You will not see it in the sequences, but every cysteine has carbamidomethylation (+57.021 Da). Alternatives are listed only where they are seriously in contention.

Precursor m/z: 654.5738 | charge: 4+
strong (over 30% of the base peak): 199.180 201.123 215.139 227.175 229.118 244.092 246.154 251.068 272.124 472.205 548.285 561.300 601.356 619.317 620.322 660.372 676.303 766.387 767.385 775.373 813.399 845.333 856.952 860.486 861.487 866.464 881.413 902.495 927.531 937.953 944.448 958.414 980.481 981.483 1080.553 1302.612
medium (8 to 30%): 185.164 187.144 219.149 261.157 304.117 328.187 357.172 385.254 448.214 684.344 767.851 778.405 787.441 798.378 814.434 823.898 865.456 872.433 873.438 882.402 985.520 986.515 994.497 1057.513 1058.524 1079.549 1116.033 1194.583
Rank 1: GVDLDQLLDLSHDHLMELVHCR (confidence 99%)
Theoretical neutral mass: 2614.2632 Da | Mass error: +1.1 ppm | Explained intensity: 19% | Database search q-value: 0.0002 | Measured neutral mass: 2614.266 Da
Interpreted peaks: y(3) = 472.205; y(6) = 813.399; y(7) = 944.448; y(8) = 1057.513; y(9) = 1194.583; y(13)^2+ = 823.898; y(14)^2+ = 881.413; y(15)^2+ = 937.953; y(16)^2+ = 994.497; y(17)^2+ = 1058.524; y(18)^2+ = 1116.033; b(3) = 272.124; prec^3+ = 872.433

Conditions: The sample was obtained from Pocillopora acuta. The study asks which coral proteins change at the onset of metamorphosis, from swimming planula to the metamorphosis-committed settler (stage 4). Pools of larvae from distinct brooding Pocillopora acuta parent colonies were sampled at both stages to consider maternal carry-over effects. Recorded for this sample: material: whole larvae (pool of 10); time: stage 4 settler. Proteolysis: trypsin. Instrument used: Q Exactive HF. Fragmentation used: HCD.